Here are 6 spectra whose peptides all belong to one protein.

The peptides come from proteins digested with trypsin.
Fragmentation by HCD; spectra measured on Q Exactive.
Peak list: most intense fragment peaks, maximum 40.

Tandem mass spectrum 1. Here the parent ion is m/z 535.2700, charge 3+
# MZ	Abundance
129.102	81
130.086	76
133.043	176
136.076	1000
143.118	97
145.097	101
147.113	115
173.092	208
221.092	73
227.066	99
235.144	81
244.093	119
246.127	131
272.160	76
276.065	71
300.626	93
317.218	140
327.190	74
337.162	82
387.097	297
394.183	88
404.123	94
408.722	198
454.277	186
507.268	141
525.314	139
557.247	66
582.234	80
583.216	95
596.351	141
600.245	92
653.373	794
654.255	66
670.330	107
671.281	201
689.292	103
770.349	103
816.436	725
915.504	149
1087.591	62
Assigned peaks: 147.113: y1 +K; 317.218: y3 +GI; 454.277: y4 +H; 525.314: y5 +A; 596.351: y6 +A; 653.373: y7 +G; 327.190: y7^2; 816.436: y8 +Y; 408.722: y8^2; 915.504: y9 +V; 1087.591: y11 +TA; 244.093: b2 +QD; 404.123: b3 +C[Carbamidomethyl]; 689.292: b6 +ITA; 129.102: y1-18; 130.086: y1-17; 227.066: b2-17; 387.097: b3-17; 600.245: b5-18; 671.281: b6-18; 770.349: b7-18; 145.097: internal TA-28; 173.092: internal TA; 221.092: internal YG; 272.160: internal TAV; 276.065: internal DC[Carbamidomethyl]; 337.162: internal GAAH; 133.043: immonium C(cam); 136.076: immonium Y
Putative peptide: QDC[Carbamidomethyl]ITAVYGAAHGIK
Reliability: firm, 99%

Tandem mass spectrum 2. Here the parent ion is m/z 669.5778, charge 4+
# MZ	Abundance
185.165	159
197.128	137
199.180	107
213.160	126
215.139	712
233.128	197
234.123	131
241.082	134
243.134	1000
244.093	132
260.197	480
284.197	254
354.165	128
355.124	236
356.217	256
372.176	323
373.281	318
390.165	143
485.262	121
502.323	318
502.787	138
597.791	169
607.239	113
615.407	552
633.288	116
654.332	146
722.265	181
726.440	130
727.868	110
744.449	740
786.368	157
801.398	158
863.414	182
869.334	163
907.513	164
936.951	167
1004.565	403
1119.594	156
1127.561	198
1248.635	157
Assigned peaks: 260.197: y2 +LK; 373.281: y3 +L; 502.323: y4 +E; 615.407: y5 +L; 744.449: y6 +E; 907.513: y7 +Y; 1004.565: y8 +P; 502.787: y8^2; 1119.594: y9 +D; 1248.635: y10 +E; 863.414: y14^2; 936.951: y15^2 +F; 284.197: b3 +GIL; 726.440: y6-18; 786.368: b7-17; 215.139: internal LE-28; 243.134: internal LE; 244.093: internal EN; 354.165: internal LEE-18; 356.217: internal ILE; 372.176: internal LEE; 390.165: internal PYE; 485.262: internal ILEE
Putative peptide: GILEENFFDM[Oxidation]SKEDPYELELLK
Reliability: firm, 99%

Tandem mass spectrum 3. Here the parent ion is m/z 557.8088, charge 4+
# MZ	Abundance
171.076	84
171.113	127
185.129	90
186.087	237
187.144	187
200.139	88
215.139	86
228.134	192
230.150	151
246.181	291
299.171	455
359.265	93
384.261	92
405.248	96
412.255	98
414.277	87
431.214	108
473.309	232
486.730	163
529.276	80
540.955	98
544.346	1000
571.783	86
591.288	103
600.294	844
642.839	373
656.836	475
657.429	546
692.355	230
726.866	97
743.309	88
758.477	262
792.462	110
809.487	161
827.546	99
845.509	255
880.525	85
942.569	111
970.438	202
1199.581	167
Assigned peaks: 246.181: y2 +VK; 359.265: y3 +I; 473.309: y4 +N; 544.346: y5 +A; 657.429: y6 +L; 758.477: y7 +T; 845.509: y8 +S; 230.150: b2 +TK; 486.730: b9^2; 571.783: b11^2 +LG; 1199.581: b12 +G; 600.294: b12^2; 656.836: b13^2 +L; 692.355: b14^2 +A; 591.288: b12-18^2; 726.866: b15-18^2; 171.113: internal LG; 185.129: internal LA; 186.087: internal AN; 187.144: internal TL-28; 200.139: internal NI-28; 215.139: internal TL; 228.134: internal NI; 299.171: internal QLG; 412.255: internal LANI
Putative peptide: TKDSFGHAQLGGLASTLANIVK
Reliability: firm, 99%

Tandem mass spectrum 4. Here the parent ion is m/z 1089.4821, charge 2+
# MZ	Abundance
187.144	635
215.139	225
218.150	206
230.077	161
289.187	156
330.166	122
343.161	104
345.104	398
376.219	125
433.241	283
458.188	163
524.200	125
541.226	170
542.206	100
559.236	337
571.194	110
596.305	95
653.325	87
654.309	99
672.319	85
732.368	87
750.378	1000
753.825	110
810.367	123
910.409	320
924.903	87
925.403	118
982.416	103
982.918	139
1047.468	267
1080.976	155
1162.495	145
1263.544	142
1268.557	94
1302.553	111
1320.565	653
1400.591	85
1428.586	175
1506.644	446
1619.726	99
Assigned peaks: 218.150: y2 +AK; 289.187: y3 +A; 376.219: y4 +S; 433.241: y5 +G; 596.305: y6 +Y; 653.325: y7 +G; 750.378: y8 +P; 910.409: y9 +C[Carbamidomethyl]; 1047.468: y10 +H; 1162.495: y11 +D; 1263.544: y12 +T; 1320.565: y13 +G; 1506.644: y14 +W; 753.825: y14^2; 1619.726: y15 +L; 810.367: y15^2; 924.903: y17^2 +ND; 982.416: y18^2 +D; 215.139: b2 +TI; 330.166: b3 +D; 559.236: b5 +ND; 672.319: b6 +L; 1268.557: b11; 1428.586: b12 +C[Carbamidomethyl]; 732.368: y8-18; 1302.553: y13-18; 541.226: b5-18; 542.206: b5-17; 654.309: b6-18; 187.144: a2; 1400.591: a12; 1080.976: prec-17^2; 230.077: internal DN; 343.161: internal IDN; 345.104: internal DND; 458.188: internal IDND; 925.403: y17^2 M+1; 982.918: y18^2 M+1
Putative peptide: TIDNDLWGTDHC[Carbamidomethyl]PGYGSAAK
Reliability: firm, 99%

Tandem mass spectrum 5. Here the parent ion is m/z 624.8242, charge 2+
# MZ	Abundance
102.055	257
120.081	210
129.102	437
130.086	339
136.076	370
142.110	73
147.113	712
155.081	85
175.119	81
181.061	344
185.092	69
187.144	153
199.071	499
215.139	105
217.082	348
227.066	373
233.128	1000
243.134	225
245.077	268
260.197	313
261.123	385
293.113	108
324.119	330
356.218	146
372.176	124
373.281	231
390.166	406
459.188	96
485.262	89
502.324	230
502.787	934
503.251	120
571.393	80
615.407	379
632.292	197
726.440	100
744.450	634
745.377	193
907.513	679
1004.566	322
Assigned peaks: 147.113: y1 +K; 260.197: y2 +L; 373.281: y3 +L; 502.324: y4 +E; 615.407: y5 +L; 744.450: y6 +E; 907.513: y7 +Y; 1004.566: y8 +P; 502.787: y8^2; 245.077: b2 +ED; 129.102: y1-18; 130.086: y1-17; 726.440: y6-18; 227.066: b2-18; 324.119: b3-18; 102.055: a1; 217.082: a2; 215.139: internal EL-28; 233.128: internal PY-28; 243.134: internal EL; 261.123: internal PY; 293.113: internal YE; 356.218: internal LEL; 372.176: internal ELE; 390.166: internal PYE; 485.262: internal ELEL; 503.251: internal PYEL; 632.292: internal PYELE; 745.377: internal PYELEL; 136.076: immonium Y
Putative peptide: EDPYELELLK
Reliability: firm, 99%

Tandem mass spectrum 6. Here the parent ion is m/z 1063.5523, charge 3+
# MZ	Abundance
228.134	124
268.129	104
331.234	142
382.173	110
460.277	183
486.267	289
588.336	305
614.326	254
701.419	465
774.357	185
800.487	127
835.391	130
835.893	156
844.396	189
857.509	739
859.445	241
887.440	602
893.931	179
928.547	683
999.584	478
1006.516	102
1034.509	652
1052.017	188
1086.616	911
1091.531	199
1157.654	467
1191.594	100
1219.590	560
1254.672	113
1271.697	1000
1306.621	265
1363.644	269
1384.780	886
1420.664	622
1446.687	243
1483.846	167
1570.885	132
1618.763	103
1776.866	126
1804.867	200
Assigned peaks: 331.234: y3 +ALK; 460.277: y4 +E; 588.336: y5 +Q; 701.419: y6 +I; 800.487: y7 +V; 857.509: y8 +G; 928.547: y9 +A; 999.584: y10 +A; 1086.616: y11 +S; 1157.654: y12 +A; 1271.697: y13 +N; 1384.780: y14 +I; 1483.846: y15 +V; 1570.885: y16 +S; 486.267: b4; 614.326: b6 +GA; 774.357: b7 +C[Carbamidomethyl]; 887.440: b8 +I; 1034.509: b9 +F; 1091.531: b10 +G; 1219.590: b11 +Q; 1306.621: b12 +S; 1363.644: b13 +G; 1420.664: b14 +G; 1618.763: b16 +PT; 1804.867: b18 +SV; 1052.017: b21^2 +INA; 1254.672: y13-17; 844.396: b17-18^2; 893.931: b18-18^2; 859.445: a8; 1006.516: a9; 1191.594: a11; 1776.866: a18; 228.134: internal IN
Putative peptide: SRLEGAC[Carbamidomethyl]IFGQSGGPTSVINASAAGVIQEALK
Reliability: firm, 99%

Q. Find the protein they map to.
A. Pyrophosphate--fructose 6-phosphate 1-phosphotransferase (pfp, A3DCA6, Acetivibrio thermocellus).

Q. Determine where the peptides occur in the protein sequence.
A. SRLEGACIFGQSGGPTSVINASAAGVIQEALK (2-33), QDCITAVYGAAHGIK (34-48), GILEENFFDMSKEDPYELELLK (49-70), EDPYELELLK (61-70), TIDNDLWGTDHCPGYGSAAK (143-162), TKDSFGHAQLGGLASTLANIVK (265-286).

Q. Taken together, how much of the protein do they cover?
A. They cover 27% of the protein, 111 of its 415 residues.